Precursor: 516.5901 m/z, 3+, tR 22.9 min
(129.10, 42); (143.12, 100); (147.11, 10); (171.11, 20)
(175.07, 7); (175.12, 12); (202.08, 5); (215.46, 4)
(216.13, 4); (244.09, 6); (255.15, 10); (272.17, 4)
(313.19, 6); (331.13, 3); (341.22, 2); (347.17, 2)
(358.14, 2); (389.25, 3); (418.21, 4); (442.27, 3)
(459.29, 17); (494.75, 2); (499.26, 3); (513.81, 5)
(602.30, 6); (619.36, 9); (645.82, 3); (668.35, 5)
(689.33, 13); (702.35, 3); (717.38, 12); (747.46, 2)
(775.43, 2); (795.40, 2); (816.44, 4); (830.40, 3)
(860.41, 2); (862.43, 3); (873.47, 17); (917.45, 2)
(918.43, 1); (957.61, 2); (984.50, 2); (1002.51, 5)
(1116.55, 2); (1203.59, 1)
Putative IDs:
- GISSSNEGVEEPSKK, probability 99%
Elemental formula: C63H106N18O27; Monoisotopic mass: 1546.7475 Da; Error: +0.6 ppm; Cleavages seen: 10 of 14; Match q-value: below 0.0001; Residues the ladder does not order: G1-I2, P12-K14
Fragment annotation: y1-H2O 129.10; a2 143.12; y1 147.11; b2 171.11; internal-SS 175.07; internal-SN 202.08; internal-SK 216.13; internal-NE 244.09; internal-PSK 313.19; internal-SNE 331.13; y4 459.29; y11++ 602.30; y12++ 645.82; y13++ 689.33; y6 717.38; y7 816.44; y8 873.47; y9-H2O 984.50; y9 1002.51; y10 1116.55; y11 1203.59

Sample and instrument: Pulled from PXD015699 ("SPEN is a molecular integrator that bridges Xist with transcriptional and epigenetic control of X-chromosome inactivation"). Sample source (organism): Mus musculus. The sample: material: nuclear extract; extract: GFP-trap immunoprecipitate. Enzymatic digestion was performed using trypsin. The spectra come from Q Exactive HF-X, and fragmentation was by HCD.